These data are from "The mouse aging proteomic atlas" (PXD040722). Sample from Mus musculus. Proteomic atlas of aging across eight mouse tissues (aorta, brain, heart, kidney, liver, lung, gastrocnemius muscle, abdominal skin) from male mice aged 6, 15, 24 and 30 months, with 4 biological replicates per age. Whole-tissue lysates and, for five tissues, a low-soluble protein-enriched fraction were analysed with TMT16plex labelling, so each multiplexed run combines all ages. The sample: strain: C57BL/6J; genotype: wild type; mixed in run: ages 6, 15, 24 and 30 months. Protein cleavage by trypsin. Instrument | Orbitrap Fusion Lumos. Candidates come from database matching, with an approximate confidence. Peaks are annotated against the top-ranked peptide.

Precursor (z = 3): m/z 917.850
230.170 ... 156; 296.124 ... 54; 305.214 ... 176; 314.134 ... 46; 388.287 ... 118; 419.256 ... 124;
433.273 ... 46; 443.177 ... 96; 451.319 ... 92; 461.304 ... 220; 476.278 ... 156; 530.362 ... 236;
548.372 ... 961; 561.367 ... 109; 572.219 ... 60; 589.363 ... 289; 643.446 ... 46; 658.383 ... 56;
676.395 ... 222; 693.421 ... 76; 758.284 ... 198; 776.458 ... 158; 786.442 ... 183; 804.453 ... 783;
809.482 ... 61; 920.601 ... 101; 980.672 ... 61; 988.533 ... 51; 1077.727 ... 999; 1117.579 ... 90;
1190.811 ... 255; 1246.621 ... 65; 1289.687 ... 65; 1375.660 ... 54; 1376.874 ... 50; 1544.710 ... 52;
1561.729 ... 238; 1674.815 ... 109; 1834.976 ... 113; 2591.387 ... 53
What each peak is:
mz,ion
296.124,PSE-18 internal
305.214,cleaved tag
314.134,PSE internal
419.256,b1
443.177,PSEE internal
451.319,y1
476.278,b2
530.362,y2-18
548.372,y2
561.367,a3
572.219,PSEEE internal
589.363,b3
643.446,IPK[+304.2071] internal
658.383,b4-18
676.395,b4
776.458,a5
786.442,b5-18
804.453,b5
980.672,y3
988.533,b7
1077.727,y4
1117.579,b8
1190.811,y5
1246.621,b9
1375.660,b10
1376.874,y7
1544.710,b12-17
1561.729,b12
1674.815,b13
ID: [+304.2071]-NGLSQPSEEEADIPK[+304.2071]PK[+304.2071] (99%)
Modifications: a TMTpro tag on the N-terminus, a TMTpro tag on K15 and a TMTpro tag on K17; Calculated monoisotopic mass: 2750.5272 Da; Intensity explained: 83%; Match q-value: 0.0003; From protein: Nucleolar RNA helicase 2 (Ddx21, Q9JIK5); Protein's organism: Mus musculus; Residues the ladder does not order: P6-S7, A11-D12